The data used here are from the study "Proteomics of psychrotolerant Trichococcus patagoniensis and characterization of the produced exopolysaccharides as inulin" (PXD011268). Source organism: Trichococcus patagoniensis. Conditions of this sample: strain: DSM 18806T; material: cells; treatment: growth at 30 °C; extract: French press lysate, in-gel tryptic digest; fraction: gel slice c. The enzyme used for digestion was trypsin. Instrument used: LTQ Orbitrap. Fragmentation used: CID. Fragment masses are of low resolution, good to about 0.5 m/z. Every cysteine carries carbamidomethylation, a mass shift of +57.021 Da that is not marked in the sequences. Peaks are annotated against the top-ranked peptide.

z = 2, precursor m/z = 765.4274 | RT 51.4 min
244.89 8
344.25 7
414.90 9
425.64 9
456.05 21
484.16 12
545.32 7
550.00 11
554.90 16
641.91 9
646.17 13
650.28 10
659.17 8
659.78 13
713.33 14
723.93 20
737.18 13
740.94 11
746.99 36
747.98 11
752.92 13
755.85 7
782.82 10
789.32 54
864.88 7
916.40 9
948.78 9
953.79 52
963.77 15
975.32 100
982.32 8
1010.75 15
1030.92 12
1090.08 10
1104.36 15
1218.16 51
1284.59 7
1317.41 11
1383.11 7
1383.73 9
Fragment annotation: 545.32 (y5) | 789.32 (y7) | 975.32 (y8) | 1104.36 (y9) | 1218.16 (y10) | 1317.41 (y11) | 659.17 (y11^2) | 554.90 (b5) | 740.94 (b6) | 1284.59 (b11) | 1383.73 (b12) | 650.28 (y11-H2O^2)
Suggested sequence: VIVNEWPFGELVK (high)
Modifications: none
Elemental formula: C74H112N16O19
Intensity explained: 44%
Backbone bonds with an ion: 8 of 12
Measured neutral mass: 1528.840 Da
Order not shown by the fragments: V1-I2, P7-F8, G9-L11